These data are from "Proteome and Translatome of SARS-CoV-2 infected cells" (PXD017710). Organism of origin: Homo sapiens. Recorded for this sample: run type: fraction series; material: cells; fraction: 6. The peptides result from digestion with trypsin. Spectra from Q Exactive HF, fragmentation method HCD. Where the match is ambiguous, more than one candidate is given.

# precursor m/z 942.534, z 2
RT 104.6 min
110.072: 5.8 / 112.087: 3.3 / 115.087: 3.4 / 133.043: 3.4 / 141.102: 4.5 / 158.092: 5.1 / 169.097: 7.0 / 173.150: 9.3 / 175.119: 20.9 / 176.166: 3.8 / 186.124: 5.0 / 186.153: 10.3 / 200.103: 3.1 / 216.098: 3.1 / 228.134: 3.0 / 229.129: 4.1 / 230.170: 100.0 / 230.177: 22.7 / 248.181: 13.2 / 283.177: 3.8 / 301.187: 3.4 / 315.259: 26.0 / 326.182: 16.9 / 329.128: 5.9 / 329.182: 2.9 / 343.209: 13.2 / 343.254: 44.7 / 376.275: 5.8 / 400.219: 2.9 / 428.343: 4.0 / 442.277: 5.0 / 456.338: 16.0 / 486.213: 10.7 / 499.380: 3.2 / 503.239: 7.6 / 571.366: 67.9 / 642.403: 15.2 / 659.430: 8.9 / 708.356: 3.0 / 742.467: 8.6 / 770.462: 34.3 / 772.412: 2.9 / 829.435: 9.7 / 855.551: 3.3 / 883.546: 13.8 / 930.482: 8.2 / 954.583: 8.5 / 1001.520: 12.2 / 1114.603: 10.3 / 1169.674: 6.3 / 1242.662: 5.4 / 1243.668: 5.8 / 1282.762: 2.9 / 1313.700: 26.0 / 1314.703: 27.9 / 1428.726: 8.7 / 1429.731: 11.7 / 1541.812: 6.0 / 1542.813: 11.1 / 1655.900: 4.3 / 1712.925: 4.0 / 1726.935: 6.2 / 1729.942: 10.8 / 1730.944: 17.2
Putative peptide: [TMT6plex]-LLDAQLATGGLVC[Carbamidomethyl]PAR
Confidence: almost certain
Formula: C79[13C]4H143N22[15N]O24S | Theoretical neutral mass: 1883.0502 Da | Explained intensity: 80% | Bond coverage: 14 of 15 | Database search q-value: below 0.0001 | Species: Homo sapiens | Precursor neutral mass: 1883.053 Da | Residues whose order the peaks leave open: P14-A15
Assigned peaks: {"immonium R-NH3": 112.087, "immonium C(cam)": 133.043, "internal PA-CO": 141.102, "y1-NH3": 158.092, "internal PA": 169.097, "y1": 175.119, "internal AQ": 200.103, "internal TGG": 216.098, "internal GGL": 228.134, "y2-NH3": 229.129, "cleaved tag": 230.170, "a1": 315.259, "y3-NH3": 326.182, "internal C[Carbamidomethyl]PA": 329.128, "internal TGGL": 329.182, "y3": 343.209, "b1": 343.254, "a2": 428.343, "b2": 456.338, "y4-NH3": 486.213, "y4": 503.239, "b3": 571.366, "b4": 642.403, "a5": 742.467, "b5": 770.462, "y7": 772.412, "y8": 829.435, "a6": 855.551, "b6": 883.546, "y9": 930.482, "b7": 954.583, "y10": 1001.520, "y11": 1114.603, "b10": 1169.674, "y12": 1242.662, "y12 13C": 1243.668, "b11": 1282.762, "y13": 1313.700, "y13 13C": 1314.703, "y14": 1428.726, "y14 13C": 1429.731, "y15": 1541.812, "y15 13C": 1542.813}